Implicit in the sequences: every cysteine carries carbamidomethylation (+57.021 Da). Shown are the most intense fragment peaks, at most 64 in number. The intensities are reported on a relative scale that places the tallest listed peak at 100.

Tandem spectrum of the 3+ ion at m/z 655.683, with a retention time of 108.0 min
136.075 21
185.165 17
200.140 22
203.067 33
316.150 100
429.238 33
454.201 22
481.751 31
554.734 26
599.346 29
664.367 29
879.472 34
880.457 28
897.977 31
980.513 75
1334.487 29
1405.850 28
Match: SDLLVAADSITNTMSSLVK 0.90
Mods: none
Chemical formula: C83H145N21O31S
Share of listed intensity explained: 62%
Backbone bonds with an ion: 7 of 18
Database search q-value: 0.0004
Neutral mass: 1964.027 Da
Stretches of unproven order: S1-D2, V5-A6, A7-I10, N12-T13, M14-K19
Peak identities: b2 (203.07), b3 (316.15), b4 (429.24), y9-H2O^2 (481.75), b6 (599.35), y6 (664.37), y8 (879.47), y9 (980.51)

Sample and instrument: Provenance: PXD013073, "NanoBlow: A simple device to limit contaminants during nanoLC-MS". The material is from Mus musculus. Proteins were cut into peptides with trypsin. The measurements used Q Exactive as the mass spectrometer and HCD for fragmentation.